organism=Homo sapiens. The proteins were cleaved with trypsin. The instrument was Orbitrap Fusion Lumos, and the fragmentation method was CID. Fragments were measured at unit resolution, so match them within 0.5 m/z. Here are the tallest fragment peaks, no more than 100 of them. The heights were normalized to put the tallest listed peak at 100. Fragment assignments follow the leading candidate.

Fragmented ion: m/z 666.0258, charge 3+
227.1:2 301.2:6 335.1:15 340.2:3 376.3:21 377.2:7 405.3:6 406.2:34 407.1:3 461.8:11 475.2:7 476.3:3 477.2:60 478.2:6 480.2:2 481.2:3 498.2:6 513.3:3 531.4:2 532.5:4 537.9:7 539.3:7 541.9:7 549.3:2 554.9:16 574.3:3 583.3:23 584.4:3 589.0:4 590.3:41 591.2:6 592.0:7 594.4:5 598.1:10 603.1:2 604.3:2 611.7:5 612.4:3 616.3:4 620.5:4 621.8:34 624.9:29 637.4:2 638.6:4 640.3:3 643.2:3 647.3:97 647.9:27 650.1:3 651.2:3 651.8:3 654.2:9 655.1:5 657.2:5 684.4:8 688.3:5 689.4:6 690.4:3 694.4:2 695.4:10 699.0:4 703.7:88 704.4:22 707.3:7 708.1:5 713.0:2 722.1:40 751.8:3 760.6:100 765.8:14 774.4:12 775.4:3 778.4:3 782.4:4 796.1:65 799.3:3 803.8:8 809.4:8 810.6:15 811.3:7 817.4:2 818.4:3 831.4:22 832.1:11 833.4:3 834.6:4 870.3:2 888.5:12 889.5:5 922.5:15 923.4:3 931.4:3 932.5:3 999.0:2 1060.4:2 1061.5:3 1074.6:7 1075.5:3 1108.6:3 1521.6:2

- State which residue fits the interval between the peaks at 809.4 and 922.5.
  The gap is 113.1, which matches leucine or isoleucine (L/I), residue mass 113.1.

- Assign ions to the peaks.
  335.1 = y2+ +C[+57.0215]R; 406.2 = y3+ +A; 477.2 = y4+ +A; 590.3 = y5+ +L; 774.4 = y7+ +AL; 888.5 = y8+ +N; 1074.6 = y9+ +W; 537.9 = y9++; 594.4 = y10++ +L; 707.3 = y12++ +PE; 301.2 = b1+ +[+229.1629]-A; 583.3 = b4+ +PGQ; 809.4 = b6+ +PE; 922.5 = b7+ +L; 461.8 = b7++; 1108.6 = b8+ +W; 554.9 = b8++; 647.3 = b10++ +NA; 703.7 = b11++ +L; 760.6 = b12++ +L; 796.1 = b13++ +A; 831.4 = b14++ +A; 407.1 = y3+ M+1; 478.2 = y4+ M+1; 584.4 = b4+ M+1; 591.2 = y5+ M+1; 775.4 = y7+ M+1; 889.5 = y8+ M+1; 923.4 = b7+ M+1; 1075.5 = y9+ M+1

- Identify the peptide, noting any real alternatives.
  [+229.1629]-APGQPELWNALLAAC[+57.0215]R
Probability: 0.99
Competing matches: none close

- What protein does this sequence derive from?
  tRNA endonuclease ANKZF1 (ANKZF1, Q9H8Y5), residues 488 to 503.

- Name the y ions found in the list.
  y2, y3, y4, y5, y7, y8, y9, y10 and y12.

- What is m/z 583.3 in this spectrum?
  The m/z 583.3 peak is b4+, meaning the first 4 residues (APGQ), charge 1+.